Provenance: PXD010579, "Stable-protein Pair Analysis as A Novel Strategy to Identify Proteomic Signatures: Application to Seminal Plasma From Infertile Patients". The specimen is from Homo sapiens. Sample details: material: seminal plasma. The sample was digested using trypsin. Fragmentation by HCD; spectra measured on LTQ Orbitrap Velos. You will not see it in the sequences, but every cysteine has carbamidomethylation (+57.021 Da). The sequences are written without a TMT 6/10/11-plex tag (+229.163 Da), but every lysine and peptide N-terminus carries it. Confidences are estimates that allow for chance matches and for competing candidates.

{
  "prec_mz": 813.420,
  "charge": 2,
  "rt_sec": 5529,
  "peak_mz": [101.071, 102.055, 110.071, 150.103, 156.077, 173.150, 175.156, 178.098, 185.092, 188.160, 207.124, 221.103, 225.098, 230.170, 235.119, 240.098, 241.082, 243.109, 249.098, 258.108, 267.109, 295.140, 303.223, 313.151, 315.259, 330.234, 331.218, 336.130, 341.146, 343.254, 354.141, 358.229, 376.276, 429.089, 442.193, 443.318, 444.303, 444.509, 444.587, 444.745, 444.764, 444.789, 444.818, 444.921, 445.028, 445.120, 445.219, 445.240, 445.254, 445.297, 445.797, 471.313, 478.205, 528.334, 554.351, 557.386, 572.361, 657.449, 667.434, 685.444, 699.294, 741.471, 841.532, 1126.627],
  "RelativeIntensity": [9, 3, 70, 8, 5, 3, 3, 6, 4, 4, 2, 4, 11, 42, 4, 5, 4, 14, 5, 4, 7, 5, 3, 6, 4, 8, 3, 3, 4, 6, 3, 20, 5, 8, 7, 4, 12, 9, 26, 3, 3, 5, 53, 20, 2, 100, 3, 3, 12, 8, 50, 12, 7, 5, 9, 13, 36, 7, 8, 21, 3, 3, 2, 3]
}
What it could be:
- QITIPSQEQEHS	0.99
Mods: only the fixed ones; Calculated mass: 1624.8260 Da; Bond coverage: 6 of 11; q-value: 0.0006; Protein: Semenogelin-1 (SEMG1, P04279); Protein positions: 329-340; Taxon: Homo sapiens; Cleavage: one end was not made by the enzyme
Matched peaks:
101.071	immonium Q
102.055	immonium E
110.071	immonium H
225.098	y2-H2O
230.170	tag ion
243.109	y2
295.140	int(PSQ-H2O)
313.151	int(PSQ)
330.234	a1
354.141	y3-H2O
358.229	b1
442.193	int(PSQE)
443.318	a2
471.313	b2
554.351	b3-H2O
572.361	b3
657.449	a4
667.434	b4-H2O
685.444	b4
699.294	int(PSQEQE)
1126.627	b8